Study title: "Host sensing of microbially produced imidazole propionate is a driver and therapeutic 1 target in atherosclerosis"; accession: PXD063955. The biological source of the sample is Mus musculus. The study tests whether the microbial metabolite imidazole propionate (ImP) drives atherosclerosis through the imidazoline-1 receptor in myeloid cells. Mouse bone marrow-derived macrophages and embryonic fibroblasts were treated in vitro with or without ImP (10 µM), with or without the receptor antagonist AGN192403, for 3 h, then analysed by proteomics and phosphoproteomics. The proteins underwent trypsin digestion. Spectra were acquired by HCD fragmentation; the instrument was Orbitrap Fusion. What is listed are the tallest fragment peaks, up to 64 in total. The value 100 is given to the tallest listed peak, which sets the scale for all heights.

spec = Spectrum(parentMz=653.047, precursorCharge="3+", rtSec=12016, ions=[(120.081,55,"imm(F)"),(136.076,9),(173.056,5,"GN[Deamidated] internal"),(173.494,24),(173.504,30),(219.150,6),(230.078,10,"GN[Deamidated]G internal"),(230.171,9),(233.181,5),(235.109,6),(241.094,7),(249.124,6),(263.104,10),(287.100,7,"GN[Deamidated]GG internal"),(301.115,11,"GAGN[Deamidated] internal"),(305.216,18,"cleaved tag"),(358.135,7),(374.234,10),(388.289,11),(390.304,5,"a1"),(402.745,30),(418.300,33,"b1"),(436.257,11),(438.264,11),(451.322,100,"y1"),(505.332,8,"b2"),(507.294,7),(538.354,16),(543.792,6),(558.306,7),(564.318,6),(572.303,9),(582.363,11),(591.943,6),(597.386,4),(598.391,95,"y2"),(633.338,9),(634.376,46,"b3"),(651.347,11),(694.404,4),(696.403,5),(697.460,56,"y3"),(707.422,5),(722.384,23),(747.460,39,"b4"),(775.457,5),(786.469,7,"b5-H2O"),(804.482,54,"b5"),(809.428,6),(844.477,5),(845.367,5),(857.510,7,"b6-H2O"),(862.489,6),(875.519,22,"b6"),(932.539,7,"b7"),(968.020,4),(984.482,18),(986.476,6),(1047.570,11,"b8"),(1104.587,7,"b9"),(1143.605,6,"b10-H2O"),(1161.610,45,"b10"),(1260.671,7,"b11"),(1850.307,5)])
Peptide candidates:
- [TMTpro]-ISELGAGN[Deamidated]GGVVFK[TMTpro], 99%
Explained intensity: 63%; Bond coverage: 13 of 13; Species: Mus musculus; Precursor neutral mass: 1956.119 Da; Residues the ladder does not order: none